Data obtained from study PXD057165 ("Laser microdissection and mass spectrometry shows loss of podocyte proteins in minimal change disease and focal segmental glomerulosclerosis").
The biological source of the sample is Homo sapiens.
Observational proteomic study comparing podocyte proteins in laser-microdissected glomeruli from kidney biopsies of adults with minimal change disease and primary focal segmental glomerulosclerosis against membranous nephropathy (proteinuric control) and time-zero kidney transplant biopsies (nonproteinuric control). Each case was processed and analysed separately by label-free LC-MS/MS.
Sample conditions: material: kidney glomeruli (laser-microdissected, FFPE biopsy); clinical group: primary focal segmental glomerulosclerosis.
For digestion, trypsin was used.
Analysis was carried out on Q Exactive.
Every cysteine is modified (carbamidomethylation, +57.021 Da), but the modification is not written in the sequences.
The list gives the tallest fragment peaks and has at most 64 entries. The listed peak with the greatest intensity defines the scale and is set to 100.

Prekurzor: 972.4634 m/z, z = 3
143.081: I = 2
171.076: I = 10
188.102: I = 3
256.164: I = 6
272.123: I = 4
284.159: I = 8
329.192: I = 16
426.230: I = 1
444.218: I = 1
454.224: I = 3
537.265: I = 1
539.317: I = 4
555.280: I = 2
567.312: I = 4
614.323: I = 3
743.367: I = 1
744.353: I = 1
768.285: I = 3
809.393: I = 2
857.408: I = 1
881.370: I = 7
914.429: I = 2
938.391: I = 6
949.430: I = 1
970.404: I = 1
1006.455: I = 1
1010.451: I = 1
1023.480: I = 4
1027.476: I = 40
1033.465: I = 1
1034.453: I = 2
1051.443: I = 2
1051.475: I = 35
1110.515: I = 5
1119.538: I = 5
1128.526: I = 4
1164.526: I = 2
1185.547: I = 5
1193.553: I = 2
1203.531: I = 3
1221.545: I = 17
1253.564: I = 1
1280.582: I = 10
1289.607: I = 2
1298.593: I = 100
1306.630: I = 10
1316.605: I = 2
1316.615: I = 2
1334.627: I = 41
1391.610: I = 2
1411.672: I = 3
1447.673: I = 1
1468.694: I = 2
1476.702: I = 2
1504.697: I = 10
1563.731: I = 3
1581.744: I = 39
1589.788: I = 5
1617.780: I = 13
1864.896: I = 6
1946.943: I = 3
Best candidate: GNSGEHGEIGLP(ox)GLP(ox)GLP(ox)GTP(ox)GNEGLDGPR - very likely
Molecular formula: C121H191N37O47
Theoretical neutral mass: 2914.3693 Da
Matched intensity: 91%
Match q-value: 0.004
Source protein: Collagen alpha-3(IV) chain (COL4A3, Q01955)
Taxon: Homo sapiens
Order not fixed by the main ion series: G1-E8, G25-L26, G28-R30
Matched peaks:
143.081: I = 2 = int(P(ox)G-CO)
171.076: I = 10 = int(P(ox)G)
188.102: I = 3 = unassigned
256.164: I = 6 = unassigned
272.123: I = 4 = int(P(ox)GT)
284.159: I = 8 = int(GLP(ox))
329.192: I = 16 = y3+
426.230: I = 1 = unassigned
444.218: I = 1 = y4+
454.224: I = 3 = unassigned
537.265: I = 1 = unassigned
539.317: I = 4 = unassigned
555.280: I = 2 = unassigned
567.312: I = 4 = int(P(ox)GLP(ox)GL)
614.323: I = 3 = y6+
743.367: I = 1 = y7+
744.353: I = 1 = unassigned
768.285: I = 3 = b8+
809.393: I = 2 = b17++
857.408: I = 1 = y8+
881.370: I = 7 = b9+
914.429: I = 2 = y9+
938.391: I = 6 = b10+
949.430: I = 1 = unassigned
970.404: I = 1 = unassigned
1006.455: I = 1 = unassigned
1010.451: I = 1 = y10-NH3+
1023.480: I = 4 = a11+
1027.476: I = 40 = y10+
1033.465: I = 1 = b11-H2O+
1034.453: I = 2 = b11-NH3+
1051.443: I = 2 = unassigned
1051.475: I = 35 = b11+
1110.515: I = 5 = y11-H2O+
1119.538: I = 5 = unassigned
1128.526: I = 4 = y11+
1164.526: I = 2 = b12+
1185.547: I = 5 = y12+
1193.553: I = 2 = a13+
1203.531: I = 3 = b13-H2O+
1221.545: I = 17 = b13+
1253.564: I = 1 = unassigned
1280.582: I = 10 = y13-H2O+
1289.607: I = 2 = unassigned
1298.593: I = 100 = y13+
1306.630: I = 10 = a14+
1316.605: I = 2 = unassigned
1316.615: I = 2 = b14-H2O+
1334.627: I = 41 = b14+
1391.610: I = 2 = unassigned
1411.672: I = 3 = y14+
1447.673: I = 1 = b15+
1468.694: I = 2 = y15+
1476.702: I = 2 = a16+
1504.697: I = 10 = b16+
1563.731: I = 3 = y16-H2O+
1581.744: I = 39 = y16+
1589.788: I = 5 = a17+
1617.780: I = 13 = b17+
1864.896: I = 6 = y19+
1946.943: I = 3 = unassigned